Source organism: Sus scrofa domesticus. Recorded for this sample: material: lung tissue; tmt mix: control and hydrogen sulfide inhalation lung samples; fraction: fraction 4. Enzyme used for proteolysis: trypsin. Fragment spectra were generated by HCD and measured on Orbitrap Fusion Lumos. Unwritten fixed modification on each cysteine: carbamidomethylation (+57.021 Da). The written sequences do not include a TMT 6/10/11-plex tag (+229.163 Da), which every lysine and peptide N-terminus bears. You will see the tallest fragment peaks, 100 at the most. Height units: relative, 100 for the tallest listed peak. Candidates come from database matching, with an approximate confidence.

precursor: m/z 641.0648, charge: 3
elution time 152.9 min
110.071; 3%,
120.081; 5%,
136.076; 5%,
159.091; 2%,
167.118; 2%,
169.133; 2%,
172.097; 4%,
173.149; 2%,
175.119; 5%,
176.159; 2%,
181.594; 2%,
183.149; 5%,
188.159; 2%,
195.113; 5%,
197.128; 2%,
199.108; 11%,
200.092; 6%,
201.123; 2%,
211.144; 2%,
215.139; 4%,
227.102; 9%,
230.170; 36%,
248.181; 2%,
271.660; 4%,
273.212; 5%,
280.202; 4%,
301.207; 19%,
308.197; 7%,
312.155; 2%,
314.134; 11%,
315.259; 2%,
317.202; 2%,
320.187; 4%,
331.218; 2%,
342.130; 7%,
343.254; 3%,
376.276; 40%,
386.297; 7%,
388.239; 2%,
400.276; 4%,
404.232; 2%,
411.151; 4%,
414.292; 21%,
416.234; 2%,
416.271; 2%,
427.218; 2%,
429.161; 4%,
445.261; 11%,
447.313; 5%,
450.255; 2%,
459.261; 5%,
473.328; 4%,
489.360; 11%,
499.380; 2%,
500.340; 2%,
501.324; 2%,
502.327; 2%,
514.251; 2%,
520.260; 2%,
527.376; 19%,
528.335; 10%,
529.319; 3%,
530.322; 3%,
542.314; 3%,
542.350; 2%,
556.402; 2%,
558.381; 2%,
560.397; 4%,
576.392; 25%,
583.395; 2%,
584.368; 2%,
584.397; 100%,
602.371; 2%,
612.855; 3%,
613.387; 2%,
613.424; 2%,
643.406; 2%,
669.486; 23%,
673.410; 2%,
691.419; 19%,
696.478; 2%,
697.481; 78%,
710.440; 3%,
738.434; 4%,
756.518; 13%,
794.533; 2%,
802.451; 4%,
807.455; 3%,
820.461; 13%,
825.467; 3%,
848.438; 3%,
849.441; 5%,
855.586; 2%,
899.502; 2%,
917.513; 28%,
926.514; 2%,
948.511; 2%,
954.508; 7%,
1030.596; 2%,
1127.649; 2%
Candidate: AILGLPPLPEDSIK (confidence 0.99)
Chemical formula: C84[13C]8H155N17[15N]2O24
Backbone bonds with an ion: 13 of 13
Neutral mass: 1920.173 Da
Residues the ladder does not order: none
Fragment annotation: internal-PP-CO (167.12) | internal-LP-CO (183.15) | internal-PP (195.11) | internal-PE-CO (199.11) | internal-SI (201.12) | internal-LP (211.14) | internal-PE (227.10) | cleaved tag (230.17) | a1+ (273.21) | b1+ (301.21) | internal-LPP (308.20) | internal-PED (342.13) | y1+ (376.28) | a2+ (386.30) | b2+ (414.29) | internal-PEDS (429.16) | y6-H2O++ (450.26) | y6++ (459.26) | y2+ (489.36) | a3+ (499.38) | b3+ (527.38) | a4+ (556.40) | y3-H2O+ (558.38) | y3+ (576.39) | b4+ (584.40) | y9++ (612.86) | a5+ (669.49) | y4-H2O+ (673.41) | y4+ (691.42) | b5+ (697.48) | b6+ (794.53) | y5-H2O+ (802.45) | y5+ (820.46) | y6-H2O+ (899.50) | y6+ (917.51) | y7+ (1030.60) | y8+ (1127.65)